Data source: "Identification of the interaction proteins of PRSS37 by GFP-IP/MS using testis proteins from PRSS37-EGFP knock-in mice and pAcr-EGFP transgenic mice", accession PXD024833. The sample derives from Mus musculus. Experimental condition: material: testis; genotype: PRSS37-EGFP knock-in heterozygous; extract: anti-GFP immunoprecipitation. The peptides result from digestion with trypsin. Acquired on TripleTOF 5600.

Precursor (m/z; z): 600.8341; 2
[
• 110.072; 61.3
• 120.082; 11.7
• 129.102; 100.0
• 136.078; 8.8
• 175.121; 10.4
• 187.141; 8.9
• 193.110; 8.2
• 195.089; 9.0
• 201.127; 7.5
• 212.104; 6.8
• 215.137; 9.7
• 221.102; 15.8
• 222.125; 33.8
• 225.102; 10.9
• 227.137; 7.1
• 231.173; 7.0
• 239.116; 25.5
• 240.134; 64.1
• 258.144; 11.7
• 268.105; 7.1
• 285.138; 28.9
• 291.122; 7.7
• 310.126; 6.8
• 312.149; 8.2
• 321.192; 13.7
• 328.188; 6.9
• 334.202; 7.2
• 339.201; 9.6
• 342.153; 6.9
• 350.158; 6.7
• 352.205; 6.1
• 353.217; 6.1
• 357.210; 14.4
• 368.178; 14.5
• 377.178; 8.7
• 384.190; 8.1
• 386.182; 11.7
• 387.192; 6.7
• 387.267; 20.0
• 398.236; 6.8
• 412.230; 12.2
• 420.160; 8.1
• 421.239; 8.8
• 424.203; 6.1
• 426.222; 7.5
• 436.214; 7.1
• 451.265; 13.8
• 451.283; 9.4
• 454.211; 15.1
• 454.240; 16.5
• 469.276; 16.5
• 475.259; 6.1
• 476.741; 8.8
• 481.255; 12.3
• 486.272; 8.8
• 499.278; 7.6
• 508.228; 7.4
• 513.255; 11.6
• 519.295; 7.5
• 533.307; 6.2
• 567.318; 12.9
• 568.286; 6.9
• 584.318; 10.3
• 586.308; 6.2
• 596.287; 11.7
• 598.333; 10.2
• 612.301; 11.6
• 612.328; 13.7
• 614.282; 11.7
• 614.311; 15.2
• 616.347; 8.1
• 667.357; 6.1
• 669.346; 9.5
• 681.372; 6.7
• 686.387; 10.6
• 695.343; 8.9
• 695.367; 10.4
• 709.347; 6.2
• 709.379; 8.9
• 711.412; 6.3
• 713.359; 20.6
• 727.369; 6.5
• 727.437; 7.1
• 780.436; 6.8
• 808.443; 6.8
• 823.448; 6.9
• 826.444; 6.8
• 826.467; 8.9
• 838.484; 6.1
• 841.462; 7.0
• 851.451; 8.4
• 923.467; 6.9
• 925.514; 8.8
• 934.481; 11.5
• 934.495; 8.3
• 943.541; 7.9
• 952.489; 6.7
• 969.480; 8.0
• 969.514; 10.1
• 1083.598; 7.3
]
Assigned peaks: 231.173 -> y2 +LV, 469.276 -> y4 +HT, 616.347 -> y5 +F, 943.541 -> y8 +VDI, 258.144 -> b2 +EK, 357.210 -> b3 +V, 1083.598 -> b9, 451.265 -> y4-H2O, 598.333 -> y5-H2O, 711.412 -> y6-H2O, 826.444 -> y7-H2O, 925.514 -> y8-H2O, 240.134 -> b2-H2O, 339.201 -> b3-H2O, 567.318 -> b5-H2O, 851.451 -> b7-H2O, 426.222 -> b7-H2O^2+, 952.489 -> b8-H2O, 476.741 -> b8-H2O^2+, 328.188 -> internal VDI, 386.182 -> internal FHT, 475.259 -> internal VDIF, 110.072 -> immonium H, 120.082 -> immonium F
Best hit: EKVDIFHTLV - 0.99
Elemental formula: C56H89N13O16
Theoretical neutral mass: 1199.6550 Da
Intensity explained: 28%
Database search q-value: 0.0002
From protein: Intraflagellar transport protein 27 homolog (Ift27, Q9D0P8)
Taxon: Mus musculus
Neutral mass: 1199.654 Da